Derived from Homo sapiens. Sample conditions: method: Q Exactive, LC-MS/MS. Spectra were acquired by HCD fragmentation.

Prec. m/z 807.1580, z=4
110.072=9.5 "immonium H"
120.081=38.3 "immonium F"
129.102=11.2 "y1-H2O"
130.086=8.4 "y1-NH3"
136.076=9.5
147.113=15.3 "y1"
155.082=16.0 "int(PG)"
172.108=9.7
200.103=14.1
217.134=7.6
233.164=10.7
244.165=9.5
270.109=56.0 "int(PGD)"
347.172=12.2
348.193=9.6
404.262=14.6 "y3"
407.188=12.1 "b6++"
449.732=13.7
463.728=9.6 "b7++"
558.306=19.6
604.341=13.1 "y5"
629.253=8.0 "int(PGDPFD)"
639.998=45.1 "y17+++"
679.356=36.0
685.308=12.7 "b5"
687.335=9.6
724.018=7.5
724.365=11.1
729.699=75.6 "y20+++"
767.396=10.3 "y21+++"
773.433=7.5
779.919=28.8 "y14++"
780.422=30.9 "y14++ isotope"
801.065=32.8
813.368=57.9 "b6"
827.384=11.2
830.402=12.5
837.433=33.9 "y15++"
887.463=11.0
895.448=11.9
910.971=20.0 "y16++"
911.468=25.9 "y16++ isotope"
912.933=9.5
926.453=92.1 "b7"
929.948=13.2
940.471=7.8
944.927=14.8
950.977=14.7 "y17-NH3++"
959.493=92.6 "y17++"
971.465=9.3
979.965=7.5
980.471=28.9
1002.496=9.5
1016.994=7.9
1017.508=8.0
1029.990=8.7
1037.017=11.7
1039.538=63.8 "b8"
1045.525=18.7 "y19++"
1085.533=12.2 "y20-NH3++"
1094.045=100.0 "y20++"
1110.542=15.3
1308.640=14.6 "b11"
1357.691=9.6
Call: VFDHWQILPGDPFDNSSRPSQVVAETRK, 0.90
Chemical formula: C144H217N41O44
Mass error: +0.8 ppm
Explained intensity: 69%
Backbone bonds with an ion: 12 of 27
Source protein: Elongation factor 2 (EEF2, P13639)
Protein positions: 813-840
Protein's organism: Homo sapiens
Observed mass: 3224.603 Da
Order not shown by the fragments: V1-W5, G10-D11, N15-V23, A24-E25, T26-R27